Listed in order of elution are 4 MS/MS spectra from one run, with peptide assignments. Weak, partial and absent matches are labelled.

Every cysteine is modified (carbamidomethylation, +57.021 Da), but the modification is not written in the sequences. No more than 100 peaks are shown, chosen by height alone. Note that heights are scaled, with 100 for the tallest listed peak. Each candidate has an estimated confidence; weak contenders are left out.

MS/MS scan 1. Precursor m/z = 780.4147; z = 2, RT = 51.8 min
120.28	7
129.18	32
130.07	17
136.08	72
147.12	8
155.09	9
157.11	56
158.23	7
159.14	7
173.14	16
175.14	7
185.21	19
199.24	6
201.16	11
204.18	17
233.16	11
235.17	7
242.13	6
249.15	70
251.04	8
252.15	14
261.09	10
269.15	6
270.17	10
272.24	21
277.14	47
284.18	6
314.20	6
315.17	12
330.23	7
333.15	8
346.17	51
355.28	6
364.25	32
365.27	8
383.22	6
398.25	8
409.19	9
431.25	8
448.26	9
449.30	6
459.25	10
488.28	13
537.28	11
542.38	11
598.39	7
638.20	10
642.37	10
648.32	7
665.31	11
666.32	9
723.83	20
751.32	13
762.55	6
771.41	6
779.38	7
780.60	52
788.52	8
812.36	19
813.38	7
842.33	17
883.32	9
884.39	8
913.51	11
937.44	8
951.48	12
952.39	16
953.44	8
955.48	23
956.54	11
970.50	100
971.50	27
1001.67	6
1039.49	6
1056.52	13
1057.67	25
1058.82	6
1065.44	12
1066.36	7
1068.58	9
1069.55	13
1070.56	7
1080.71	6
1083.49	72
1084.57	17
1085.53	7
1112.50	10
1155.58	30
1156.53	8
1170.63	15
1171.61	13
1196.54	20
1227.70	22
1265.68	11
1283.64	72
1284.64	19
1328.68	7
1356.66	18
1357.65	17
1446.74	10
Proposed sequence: LYSILGTTLKDEGK + a sodium ion in place of a proton (+21.982 Da) (site open) (highly likely, 90%)
Assignments: y1 147.12, y2 204.18, y3 333.15, y5 598.39, y7 812.36, y8 913.51, y9 970.50, y10 1083.49, y10^2 542.38, y11 1196.54, y12 1283.64, y12^2 642.37, y13 1446.74, y13^2 723.83, b2 277.14, b3 364.25, b11 1227.70, b12 1356.66, y1-H2O 129.18, y3-H2O 315.17, y9-H2O 952.39, y12-H2O 1265.68, b3-H2O 346.17, b4-H2O 459.25, a2 249.15, a12 1328.68, parent-H2O^2 771.41, imm Y 136.08, b3 13C 365.27, y7 13C 813.38, y9 13C 971.50, y10 13C 1084.57, y12 13C 1284.64, b12 13C 1357.65

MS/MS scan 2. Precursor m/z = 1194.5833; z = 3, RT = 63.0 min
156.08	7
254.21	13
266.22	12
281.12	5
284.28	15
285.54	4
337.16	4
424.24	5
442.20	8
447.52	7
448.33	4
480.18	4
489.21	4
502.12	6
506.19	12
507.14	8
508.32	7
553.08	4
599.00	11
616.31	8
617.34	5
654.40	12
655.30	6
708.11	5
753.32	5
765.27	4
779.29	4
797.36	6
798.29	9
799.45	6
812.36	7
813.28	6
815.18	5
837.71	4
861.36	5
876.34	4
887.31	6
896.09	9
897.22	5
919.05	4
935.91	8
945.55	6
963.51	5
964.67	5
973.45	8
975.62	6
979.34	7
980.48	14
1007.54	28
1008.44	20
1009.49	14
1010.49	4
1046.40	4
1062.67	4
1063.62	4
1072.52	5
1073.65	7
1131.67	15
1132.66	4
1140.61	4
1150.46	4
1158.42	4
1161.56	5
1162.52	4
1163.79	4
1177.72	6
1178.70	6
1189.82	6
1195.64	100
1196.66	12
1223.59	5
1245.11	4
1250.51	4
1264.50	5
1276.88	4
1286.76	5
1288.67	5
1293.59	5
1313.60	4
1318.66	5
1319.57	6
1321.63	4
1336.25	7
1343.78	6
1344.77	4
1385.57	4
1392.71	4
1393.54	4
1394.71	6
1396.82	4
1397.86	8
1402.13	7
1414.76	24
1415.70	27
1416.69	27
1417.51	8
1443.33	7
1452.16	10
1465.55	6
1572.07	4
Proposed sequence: not identified

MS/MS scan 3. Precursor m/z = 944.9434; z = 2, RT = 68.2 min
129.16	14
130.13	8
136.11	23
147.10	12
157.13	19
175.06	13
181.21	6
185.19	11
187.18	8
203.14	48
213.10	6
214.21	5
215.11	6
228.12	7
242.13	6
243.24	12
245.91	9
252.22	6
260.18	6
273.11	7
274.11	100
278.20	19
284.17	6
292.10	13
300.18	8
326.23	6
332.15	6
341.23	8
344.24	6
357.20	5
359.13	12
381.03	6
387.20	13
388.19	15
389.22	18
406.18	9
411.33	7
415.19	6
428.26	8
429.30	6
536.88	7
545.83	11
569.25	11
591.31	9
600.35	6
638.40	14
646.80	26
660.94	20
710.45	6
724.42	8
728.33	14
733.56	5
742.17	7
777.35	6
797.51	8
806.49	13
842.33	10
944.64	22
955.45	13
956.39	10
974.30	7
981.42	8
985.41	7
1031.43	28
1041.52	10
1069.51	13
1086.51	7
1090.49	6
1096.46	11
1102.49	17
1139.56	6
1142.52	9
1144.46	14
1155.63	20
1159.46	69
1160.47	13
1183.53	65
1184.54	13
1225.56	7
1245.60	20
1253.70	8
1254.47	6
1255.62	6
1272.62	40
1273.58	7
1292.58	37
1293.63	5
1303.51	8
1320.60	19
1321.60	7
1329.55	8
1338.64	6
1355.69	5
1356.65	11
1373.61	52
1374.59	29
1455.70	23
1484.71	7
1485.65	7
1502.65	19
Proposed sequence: no peptide assigned

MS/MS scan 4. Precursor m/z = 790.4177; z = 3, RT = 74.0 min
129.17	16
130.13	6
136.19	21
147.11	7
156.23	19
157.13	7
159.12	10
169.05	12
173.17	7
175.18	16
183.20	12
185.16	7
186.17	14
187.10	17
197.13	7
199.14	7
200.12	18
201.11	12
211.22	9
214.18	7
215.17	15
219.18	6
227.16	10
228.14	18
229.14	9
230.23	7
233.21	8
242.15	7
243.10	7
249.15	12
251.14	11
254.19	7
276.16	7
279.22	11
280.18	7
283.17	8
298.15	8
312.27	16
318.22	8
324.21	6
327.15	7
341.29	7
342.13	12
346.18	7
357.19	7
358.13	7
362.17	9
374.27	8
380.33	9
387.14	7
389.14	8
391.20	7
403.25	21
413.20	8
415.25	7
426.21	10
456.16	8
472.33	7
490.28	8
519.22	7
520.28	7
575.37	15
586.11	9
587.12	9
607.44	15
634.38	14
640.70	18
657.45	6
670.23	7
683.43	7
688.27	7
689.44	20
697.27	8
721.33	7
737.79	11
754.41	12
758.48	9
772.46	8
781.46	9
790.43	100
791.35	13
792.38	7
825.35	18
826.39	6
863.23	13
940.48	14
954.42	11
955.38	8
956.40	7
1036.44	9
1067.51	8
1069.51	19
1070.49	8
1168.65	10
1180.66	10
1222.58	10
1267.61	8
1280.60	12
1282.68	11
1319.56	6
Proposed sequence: KFDVNTSAVQVLIEHIGN[Deamidated]LDR (highly likely, 95%)
Assignments: y1 175.18, y3 403.25, y5 575.37, y6 688.27, y7 825.35, y8 954.42, y9 1067.51, y10 1180.66, y11^2 640.70, y17^2 940.48, b2 276.16, b3 391.20, b4 490.28, y7 13C 826.39, y8 13C 955.38

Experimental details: Sampled organism(s): Homo sapiens. The sample: run type: fraction series; strain: HCCLM3; material: cultured cells; health: hepatocellular carcinoma; medium: DMEM with 10% fetal bovine serum; extract: whole-cell lysate tryptic peptides, high-pH reversed-phase fractionated; fraction: 6. The enzyme used for digestion was trypsin. Instrument: Q Exactive HF, HCD. Low-resolution MS/MS; allow 0.5 m/z on fragment masses.